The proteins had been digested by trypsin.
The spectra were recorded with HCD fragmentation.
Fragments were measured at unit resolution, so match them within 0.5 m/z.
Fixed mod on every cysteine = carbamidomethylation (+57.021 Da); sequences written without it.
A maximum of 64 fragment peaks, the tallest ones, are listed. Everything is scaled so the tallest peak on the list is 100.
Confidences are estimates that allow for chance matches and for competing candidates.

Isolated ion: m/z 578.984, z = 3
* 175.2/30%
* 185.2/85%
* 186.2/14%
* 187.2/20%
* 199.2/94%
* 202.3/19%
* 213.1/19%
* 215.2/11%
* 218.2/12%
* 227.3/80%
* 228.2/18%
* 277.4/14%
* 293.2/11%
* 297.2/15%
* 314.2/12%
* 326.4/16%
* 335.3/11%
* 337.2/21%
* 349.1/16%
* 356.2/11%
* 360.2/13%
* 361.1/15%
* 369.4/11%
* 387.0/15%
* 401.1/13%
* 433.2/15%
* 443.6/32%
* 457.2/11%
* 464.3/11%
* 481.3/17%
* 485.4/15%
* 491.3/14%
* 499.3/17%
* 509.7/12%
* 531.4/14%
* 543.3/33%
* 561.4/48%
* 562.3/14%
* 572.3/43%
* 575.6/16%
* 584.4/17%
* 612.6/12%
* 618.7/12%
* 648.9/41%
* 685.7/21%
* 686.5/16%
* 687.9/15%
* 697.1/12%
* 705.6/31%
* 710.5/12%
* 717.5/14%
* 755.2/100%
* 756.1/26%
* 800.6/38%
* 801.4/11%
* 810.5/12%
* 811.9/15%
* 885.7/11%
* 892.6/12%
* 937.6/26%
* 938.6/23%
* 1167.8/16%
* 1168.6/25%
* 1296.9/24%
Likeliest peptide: ILVIEDDHDIANVLR
Estimated probability: 0.99
Other candidates: none in contention
PTMs: none; Formula: C76H127N21O25; Calculated monoisotopic mass: 1733.9312 Da; Share of listed intensity explained: 42%; Cleavages seen: 8 of 14; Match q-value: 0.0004; Order taken from the database: I10-L14
What each peak is:
755.2: y13++
199.2: a2
227.3: b2
648.9: y11++
800.6: y7
705.6: y12++
175.2: y1
937.6: y8
1296.9: y11
685.7: y6
584.4: y10++
575.6: y10-H2O++
326.4: b3
1167.8: y10
433.2: y11+++
401.1: y7++
801.4: y7 isotope
369.4: y3-H2O